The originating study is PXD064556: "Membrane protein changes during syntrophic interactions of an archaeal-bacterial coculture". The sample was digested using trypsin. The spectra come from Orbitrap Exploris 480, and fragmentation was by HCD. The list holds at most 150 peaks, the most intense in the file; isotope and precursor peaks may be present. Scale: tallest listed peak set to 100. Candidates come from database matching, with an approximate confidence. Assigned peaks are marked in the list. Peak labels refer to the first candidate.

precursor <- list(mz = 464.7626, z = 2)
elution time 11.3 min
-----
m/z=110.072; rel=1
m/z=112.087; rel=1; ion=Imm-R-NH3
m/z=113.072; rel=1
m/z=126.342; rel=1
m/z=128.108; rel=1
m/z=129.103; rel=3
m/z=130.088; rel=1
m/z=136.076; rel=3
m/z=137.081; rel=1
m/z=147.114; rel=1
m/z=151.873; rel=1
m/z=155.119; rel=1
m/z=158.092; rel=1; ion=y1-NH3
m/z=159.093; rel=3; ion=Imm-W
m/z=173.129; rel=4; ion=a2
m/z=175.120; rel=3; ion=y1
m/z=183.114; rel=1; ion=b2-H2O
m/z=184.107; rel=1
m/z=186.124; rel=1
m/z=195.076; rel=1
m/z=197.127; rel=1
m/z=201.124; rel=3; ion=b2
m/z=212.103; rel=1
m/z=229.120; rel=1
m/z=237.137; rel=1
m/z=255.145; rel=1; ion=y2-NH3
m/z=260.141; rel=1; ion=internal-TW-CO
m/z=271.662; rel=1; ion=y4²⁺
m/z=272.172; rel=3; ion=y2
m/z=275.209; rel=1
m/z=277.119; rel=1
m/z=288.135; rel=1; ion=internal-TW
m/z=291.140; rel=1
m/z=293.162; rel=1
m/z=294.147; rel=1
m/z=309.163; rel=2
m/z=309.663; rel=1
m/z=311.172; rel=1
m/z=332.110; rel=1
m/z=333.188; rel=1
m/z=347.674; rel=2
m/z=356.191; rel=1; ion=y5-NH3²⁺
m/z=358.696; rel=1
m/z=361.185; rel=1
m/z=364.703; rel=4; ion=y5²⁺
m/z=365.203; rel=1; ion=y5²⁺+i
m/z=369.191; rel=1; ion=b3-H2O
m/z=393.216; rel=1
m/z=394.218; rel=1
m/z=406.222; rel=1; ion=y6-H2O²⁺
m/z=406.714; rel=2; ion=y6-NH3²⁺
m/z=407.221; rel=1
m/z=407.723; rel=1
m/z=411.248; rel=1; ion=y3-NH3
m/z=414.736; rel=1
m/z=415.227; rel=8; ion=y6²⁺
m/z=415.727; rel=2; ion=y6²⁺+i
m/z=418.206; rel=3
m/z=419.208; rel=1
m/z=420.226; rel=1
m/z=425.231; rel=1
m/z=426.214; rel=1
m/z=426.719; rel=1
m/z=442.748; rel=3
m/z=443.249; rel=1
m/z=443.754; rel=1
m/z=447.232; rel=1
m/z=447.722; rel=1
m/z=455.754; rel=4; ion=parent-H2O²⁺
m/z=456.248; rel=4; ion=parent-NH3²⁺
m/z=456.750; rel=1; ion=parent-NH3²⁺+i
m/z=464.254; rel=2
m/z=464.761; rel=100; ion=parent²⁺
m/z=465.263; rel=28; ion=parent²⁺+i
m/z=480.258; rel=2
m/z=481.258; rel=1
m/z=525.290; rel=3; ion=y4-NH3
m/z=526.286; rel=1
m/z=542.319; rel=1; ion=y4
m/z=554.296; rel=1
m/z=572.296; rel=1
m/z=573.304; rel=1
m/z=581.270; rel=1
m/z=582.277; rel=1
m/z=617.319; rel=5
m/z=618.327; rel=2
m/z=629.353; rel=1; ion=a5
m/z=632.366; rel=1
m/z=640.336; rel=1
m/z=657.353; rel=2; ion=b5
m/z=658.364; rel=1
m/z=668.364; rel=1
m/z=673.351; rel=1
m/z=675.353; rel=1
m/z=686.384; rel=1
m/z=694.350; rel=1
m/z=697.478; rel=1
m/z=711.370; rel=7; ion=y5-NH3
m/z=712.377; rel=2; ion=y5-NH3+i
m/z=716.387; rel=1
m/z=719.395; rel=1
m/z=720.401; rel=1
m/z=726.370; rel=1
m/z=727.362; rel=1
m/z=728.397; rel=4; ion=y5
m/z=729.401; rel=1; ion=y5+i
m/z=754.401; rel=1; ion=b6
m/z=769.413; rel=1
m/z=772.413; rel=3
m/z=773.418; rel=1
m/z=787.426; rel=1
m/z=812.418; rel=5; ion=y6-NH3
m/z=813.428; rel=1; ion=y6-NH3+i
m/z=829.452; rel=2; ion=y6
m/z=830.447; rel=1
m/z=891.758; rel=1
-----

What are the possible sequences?
VTWNRPR, good, 95%
Apparently also in the isolation window: NPVHFGTR/2 at m/z 464.25, with 212.103 is b2; 311.172 is b3; 333.188 is y3; 480.258 is y4; 617.319 is y5; 716.387 is y6